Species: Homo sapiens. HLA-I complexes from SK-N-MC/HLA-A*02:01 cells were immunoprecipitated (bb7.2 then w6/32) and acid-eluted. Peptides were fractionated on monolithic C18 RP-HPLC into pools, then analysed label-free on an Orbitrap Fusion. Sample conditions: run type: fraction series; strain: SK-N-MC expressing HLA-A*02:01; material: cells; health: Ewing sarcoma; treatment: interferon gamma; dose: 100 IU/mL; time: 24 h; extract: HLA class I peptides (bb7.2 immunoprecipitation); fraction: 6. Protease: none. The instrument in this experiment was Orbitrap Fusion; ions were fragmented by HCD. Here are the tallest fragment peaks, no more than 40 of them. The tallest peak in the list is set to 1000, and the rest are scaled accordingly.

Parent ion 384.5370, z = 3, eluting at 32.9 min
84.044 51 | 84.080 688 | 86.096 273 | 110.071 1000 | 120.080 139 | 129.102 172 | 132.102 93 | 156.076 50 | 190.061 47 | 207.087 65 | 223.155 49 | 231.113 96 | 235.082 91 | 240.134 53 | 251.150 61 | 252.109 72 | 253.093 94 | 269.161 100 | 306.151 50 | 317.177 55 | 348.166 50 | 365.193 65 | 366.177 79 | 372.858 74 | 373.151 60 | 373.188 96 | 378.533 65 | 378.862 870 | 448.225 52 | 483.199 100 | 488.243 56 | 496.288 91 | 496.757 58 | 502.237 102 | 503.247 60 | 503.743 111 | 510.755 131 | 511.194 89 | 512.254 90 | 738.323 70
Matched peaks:
y1 132.102
y2 269.161
y4 496.288
y5²⁺ 317.177
y7²⁺ 448.225
y8²⁺ 512.254
b8²⁺ 510.755
y2-H2O 251.150
y3-H2O 365.193
y3-NH3 366.177
y8-H2O²⁺ 503.247
y8-NH3²⁺ 503.743
b2-NH3 240.134
b2-H2O²⁺ 120.080
prec-H2O³⁺ 378.533
prec-NH3³⁺ 378.862
NH internal 252.109
DH internal 253.093
imm(Q-NH3) 84.044
imm(K-NH3) 84.080
imm(L/I) 86.096
imm(H) 110.071
Call: KQFDHLNHL
Match confidence: 99%
Lower-ranked matches: -
Chemical formula: C52H78N16O14; Calculated mass: 1150.5883 Da; Intensity explained: 76%; Backbone bonds with an ion: 6 of 8; Species: Homo sapiens; Residues the ladder does not order: F3-D4, L6-N7